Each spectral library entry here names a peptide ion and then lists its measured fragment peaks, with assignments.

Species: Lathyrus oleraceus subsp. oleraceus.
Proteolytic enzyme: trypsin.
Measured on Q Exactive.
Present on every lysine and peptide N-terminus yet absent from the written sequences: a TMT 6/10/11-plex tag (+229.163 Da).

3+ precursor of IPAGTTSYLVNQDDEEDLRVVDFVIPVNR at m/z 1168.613
[230.170, 999] [whole tag]
[315.259, 410] [a1]
[343.254, 295] [b1]
[1426.854, 276] [y12]
[844.503, 275] [y7]
[485.283, 164] [y4]
[255.255, 148]
[253.247, 135]
[259.268, 130]
[175.119, 120] [y1]
[468.256, 81] [y4-NH3]
[583.357, 75]
[272.134, 68] [y2-NH3]
[375.311, 54]
[900.989, 48]
[197.129, 47] [int(PV)]
[169.134, 47] [int(PV-CO)]
[229.169, 47]
[253.166, 41]
[1581.794, 40]
[226.118, 40] [int(PAG)]
[1157.668, 39] [y10]
[351.311, 37]
[141.102, 37] [int(PA-CO)]
[136.076, 36] [imm. Y]
[598.366, 35] [y5]
[959.538, 34] [y8]
[1020.558, 33] [b8]
[173.150, 32]
[3400.812, 31]
[311.171, 30] [int(PVN)]
[3040.426, 30]
[186.153, 29]
[660.298, 29]
[309.156, 28]
[2647.002, 28]
[2995.785, 28]
[376.276, 27]
[2846.755, 26]
[158.092, 25] [y1-NH3]
[175.156, 25]
[1850.887, 25]
[773.382, 24]
[1058.595, 24] [y9]
[327.166, 24] [int(PAGT)]
[425.250, 24]
[169.097, 23] [int(PA)]
[497.234, 23]
[857.497, 23] [b7]
[410.204, 22]
[1176.813, 22]
[334.139, 21]
[239.154, 20]
[697.435, 20] [y6]
[1133.650, 19] [b9]
[112.087, 19] [imm. R-NH3]
[956.468, 18]
[157.072, 18]
[958.500, 18]
[255.108, 18]
[753.121, 18]
[791.396, 17]
[1187.607, 17]
[650.317, 17]
[451.229, 17]
[900.483, 16] [y15++]
[115.087, 16]
[992.560, 16] [a8]
[829.491, 15]
[511.342, 15] [b3]
[362.170, 15] [int(VDF)]
[828.423, 15]
[299.171, 14]
[428.215, 14] [int(PAGTT)]
[214.119, 13] [int(VN)]
[392.192, 13]
[358.135, 13] [int(NQD)]
[479.225, 13]
[420.244, 13]
[116.071, 12]
[289.161, 12] [y2]
[582.099, 12]
[238.082, 12]
[328.199, 12]
[283.139, 12]
[423.658, 12]
[270.193, 11] [int(LR)]
[518.325, 11]
[487.625, 11]
[212.103, 11]
[340.786, 11]
[457.025, 10]
Reliability: 0.99